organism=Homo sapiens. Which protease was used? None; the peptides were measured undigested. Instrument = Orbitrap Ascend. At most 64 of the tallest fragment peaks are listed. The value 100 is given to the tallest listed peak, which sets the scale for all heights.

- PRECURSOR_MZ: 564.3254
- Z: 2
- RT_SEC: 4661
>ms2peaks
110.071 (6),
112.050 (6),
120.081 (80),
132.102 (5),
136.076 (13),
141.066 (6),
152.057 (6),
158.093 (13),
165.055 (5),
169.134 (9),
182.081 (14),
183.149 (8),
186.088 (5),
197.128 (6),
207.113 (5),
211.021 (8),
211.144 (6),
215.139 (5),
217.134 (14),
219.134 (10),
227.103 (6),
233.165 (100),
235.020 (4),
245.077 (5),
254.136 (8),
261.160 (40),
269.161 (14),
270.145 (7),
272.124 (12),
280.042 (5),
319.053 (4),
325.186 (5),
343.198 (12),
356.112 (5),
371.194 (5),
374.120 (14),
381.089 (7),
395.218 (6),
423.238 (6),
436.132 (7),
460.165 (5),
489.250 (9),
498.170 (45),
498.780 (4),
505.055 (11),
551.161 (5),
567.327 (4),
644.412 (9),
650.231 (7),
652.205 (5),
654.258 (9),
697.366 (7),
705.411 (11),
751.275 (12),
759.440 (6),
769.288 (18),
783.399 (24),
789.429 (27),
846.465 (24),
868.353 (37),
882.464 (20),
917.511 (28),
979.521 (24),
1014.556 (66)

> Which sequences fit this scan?
  LPASDGLVSRL (0.99)

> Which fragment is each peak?
132.102,y1
644.412,y6
759.440,y7
846.465,y8
917.511,y9
1014.556,y10
211.144,b2
498.780,b10(2+)
979.521,b10-NH3
183.149,a2

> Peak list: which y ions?
y1, y6, y7, y8, y9 and y10.

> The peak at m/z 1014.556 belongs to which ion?
The identity of the m/z 1014.556 peak is y10: the last 10 residues (PASDGLVSRL), charge 1+.